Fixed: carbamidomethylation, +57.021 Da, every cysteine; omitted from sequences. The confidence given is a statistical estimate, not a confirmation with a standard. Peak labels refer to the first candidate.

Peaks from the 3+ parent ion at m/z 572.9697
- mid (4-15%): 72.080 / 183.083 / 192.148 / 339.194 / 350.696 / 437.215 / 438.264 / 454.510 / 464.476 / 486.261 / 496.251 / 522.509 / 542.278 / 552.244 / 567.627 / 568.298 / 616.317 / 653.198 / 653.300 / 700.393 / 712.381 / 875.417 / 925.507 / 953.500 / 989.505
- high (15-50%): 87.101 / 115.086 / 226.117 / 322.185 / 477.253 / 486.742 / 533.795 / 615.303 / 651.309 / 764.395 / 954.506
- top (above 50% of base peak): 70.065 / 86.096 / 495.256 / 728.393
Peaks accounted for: 70.07 = imm. P, 72.08 = imm. V, 86.10 = imm. L/I, 226.12 = PQ internal, 322.19 = y2+, 437.22 = y3+, 477.25 = b8++, 486.26 = b4+, 486.74 = y8-NH3++, 495.26 = y8++, 533.80 = b9++, 552.24 = y4+, 615.30 = b5+, 616.32 = y10++, 651.31 = y5+, 700.39 = a6+, 728.39 = b6+, 764.40 = y6+, 875.42 = y7-NH3+, 925.51 = a8+, 953.50 = b8+, 989.51 = y8+
Proposed peptides:
* LRTDEIPQIVN[+0.9840]DFR: 0.99
Theoretical neutral mass: 1715.8842 Da
Precursor mass error: +1.8 ppm
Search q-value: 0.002
Observed mass: 1715.887 Da
Residues whose order the peaks leave open: L1-D4, P7-Q8, F13-R14

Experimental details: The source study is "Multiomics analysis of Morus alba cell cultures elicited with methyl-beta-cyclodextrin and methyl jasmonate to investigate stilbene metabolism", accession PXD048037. The sample was taken from Morus alba. Experimental condition: material: suspension culture cells; extract: total protein, phenol extraction, tryptic digest; time: 48 h. Enzymatic digestion was performed using trypsin. The fragmentation method was CID, and the measurements were made on 6550 iFunnel Q-TOF LC/MS.